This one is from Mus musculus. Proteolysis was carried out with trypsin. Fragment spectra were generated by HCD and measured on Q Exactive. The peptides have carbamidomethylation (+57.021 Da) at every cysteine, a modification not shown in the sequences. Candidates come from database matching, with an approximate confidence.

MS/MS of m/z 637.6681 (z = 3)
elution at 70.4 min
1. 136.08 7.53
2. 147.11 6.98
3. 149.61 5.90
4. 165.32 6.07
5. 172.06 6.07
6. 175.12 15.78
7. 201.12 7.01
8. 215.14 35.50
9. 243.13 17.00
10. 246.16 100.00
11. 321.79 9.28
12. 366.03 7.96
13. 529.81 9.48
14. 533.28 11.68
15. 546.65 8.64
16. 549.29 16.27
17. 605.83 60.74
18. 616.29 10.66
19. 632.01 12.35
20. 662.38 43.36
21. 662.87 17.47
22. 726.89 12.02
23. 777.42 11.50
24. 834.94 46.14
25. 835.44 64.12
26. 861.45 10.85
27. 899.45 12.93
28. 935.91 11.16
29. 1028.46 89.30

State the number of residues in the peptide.
Residue count: 17.

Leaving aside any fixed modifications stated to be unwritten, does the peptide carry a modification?
No modifications to list.

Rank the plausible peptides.
IEDTEIISPVAERPGER [99%]

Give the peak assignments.
  175.12 y1
  201.12 int(IS)
  215.14 a2
  243.13 b2
  549.29 y10^2+
  605.83 y11^2+
  662.38 y12^2+
  726.89 y13^2+
  777.42 y14^2+
  834.94 y15^2+
  835.44 y15^2+ isotope
  899.45 y16^2+

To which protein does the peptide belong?
Leukemia inhibitory factor receptor (Lifr, P42703), residues 915 to 931.

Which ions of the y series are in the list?
y1, y10, y11, y12, y13, y14, y15 and y16.

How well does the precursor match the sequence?
Using the theoretical m/z of 637.6654, one obtains an error of +4.2 ppm.